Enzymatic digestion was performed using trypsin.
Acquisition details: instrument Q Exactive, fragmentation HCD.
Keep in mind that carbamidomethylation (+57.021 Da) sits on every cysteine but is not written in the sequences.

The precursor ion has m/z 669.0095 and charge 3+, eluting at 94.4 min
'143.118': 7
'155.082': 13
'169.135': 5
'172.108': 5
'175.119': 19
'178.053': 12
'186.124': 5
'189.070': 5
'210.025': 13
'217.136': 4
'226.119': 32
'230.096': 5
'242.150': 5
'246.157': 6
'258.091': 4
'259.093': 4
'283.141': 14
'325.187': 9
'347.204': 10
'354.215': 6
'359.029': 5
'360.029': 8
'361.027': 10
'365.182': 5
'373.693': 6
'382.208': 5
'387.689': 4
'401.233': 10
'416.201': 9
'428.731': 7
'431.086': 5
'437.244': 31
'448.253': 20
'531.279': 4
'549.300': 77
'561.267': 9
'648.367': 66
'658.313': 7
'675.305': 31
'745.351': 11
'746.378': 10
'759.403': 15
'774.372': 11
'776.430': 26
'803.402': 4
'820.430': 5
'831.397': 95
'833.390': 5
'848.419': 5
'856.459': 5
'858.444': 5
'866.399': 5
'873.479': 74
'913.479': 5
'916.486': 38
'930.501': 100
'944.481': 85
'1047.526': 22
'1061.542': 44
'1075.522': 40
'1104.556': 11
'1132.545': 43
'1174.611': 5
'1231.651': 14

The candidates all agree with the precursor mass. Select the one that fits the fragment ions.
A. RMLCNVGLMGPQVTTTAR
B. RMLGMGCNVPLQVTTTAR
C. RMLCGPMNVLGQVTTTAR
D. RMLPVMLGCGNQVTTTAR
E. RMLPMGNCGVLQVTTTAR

Best fit: A

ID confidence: 0.99
Marked peaks: y1 175.119 | y2 246.157 | y3 347.204 | y4 448.253 | y5 549.300 | y6 648.367 | y7 776.430 | y8 873.479 | y8^2+ 437.244 | y9 930.501 | y10 1061.542 | y10^2+ 531.279 | y12 1231.651 | b3 401.233 | b4 561.267 | b5 675.305 | b6 774.372 | b6^2+ 387.689 | b7 831.397 | b7^2+ 416.201 | b8 944.481 | b9 1075.522 | b10 1132.545 | y7-NH3 759.403 | y8-NH3 856.459 | y8-NH3^2+ 428.731 | y9-NH3 913.479 | a6 746.378 | a7 803.402 | a8 916.486 | a9 1047.526 | int GP 155.082 | int MG 189.070 | int PQ 226.119 | int GPQ 283.141 | int PQV 325.187 | int GPQV 382.208